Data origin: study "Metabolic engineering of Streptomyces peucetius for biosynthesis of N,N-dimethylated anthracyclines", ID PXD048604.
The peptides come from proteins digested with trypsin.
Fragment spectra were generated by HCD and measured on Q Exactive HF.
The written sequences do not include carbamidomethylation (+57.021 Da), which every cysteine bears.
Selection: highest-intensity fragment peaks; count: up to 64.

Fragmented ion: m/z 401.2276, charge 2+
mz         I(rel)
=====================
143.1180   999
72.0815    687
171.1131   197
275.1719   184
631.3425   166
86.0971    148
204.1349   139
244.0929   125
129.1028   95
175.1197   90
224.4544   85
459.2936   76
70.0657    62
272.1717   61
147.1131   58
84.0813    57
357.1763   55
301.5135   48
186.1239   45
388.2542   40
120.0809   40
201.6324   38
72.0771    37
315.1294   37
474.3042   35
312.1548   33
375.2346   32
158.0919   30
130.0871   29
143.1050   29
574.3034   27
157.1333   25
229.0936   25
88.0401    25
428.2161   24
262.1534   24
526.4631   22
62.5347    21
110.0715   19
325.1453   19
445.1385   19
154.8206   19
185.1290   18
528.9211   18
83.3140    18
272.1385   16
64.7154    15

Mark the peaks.
| m/z | ion |
|---|---|
| 147.1131 | y1 |
| 204.1349 | y2 |
| 275.1719 | y3 |
| 388.2542 | y4 |
| 459.2936 | y5 |
| 631.3425 | y7 |
| 171.1131 | b2 |
| 129.1028 | y1-H2O |
| 130.0871 | y1-NH3 |
| 186.1239 | y2-H2O |
| 143.1180 | a2 |
| 157.1333 | internal AL-CO |
| 185.1290 | internal AL |
| 244.0929 | internal GDA |
| 357.1763 | internal GDAL |
| 72.0815 | Imm-V |
| 84.0813 | Imm-K-NH3 |
| 86.0971 | Imm-L/I |
| 88.0401 | Imm-D |

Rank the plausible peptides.
1. AVGDALAGK: 0.99

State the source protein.
DUF3107 domain-containing protein (OGH68_24140, A0ABY6IB80), residues 28 to 36.

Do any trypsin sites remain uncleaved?
No site was missed.

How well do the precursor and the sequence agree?
We calculate m/z 401.2269, so the error is +1.8 ppm.